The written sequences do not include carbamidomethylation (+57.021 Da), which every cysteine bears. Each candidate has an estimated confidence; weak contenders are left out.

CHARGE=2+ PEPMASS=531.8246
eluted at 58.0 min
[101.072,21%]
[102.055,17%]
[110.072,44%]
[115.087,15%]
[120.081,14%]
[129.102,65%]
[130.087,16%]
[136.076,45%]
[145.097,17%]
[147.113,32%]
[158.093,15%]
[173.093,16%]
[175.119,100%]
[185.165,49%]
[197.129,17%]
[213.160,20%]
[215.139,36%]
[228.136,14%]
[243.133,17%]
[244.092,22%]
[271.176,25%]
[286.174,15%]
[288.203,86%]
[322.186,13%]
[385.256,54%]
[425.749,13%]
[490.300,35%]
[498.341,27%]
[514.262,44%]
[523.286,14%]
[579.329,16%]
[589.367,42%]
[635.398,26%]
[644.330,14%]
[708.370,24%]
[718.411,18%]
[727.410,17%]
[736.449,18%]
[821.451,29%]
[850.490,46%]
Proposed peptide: VLNTHIPLR (0.99)
Formula: C48H83N15O12; Calculated monoisotopic mass: 1061.6346 Da; Precursor mass error: +0.1 ppm; Backbone bonds with an ion: 7 of 8; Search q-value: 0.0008; Measured neutral mass: 1061.635 Da
Peaks accounted for: 110.072 Imm-H, 158.093 y(1)-NH3, 175.119 y(1), 185.165 a(2), 213.160 b(2), 228.136 int(LN), 271.176 y(2)-NH3, 288.203 y(2), 385.256 y(3), 425.749 y(7)^2, 498.341 y(4), 635.398 y(5), 736.449 y(6), 850.490 y(7)

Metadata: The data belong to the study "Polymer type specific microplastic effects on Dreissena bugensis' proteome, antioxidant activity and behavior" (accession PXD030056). The biological source of the sample is Dreissena rostriformis bugensis. Recorded for this sample: material: digestive gland. Proteins were digested with trypsin. Data were collected on Q Exactive HF-X.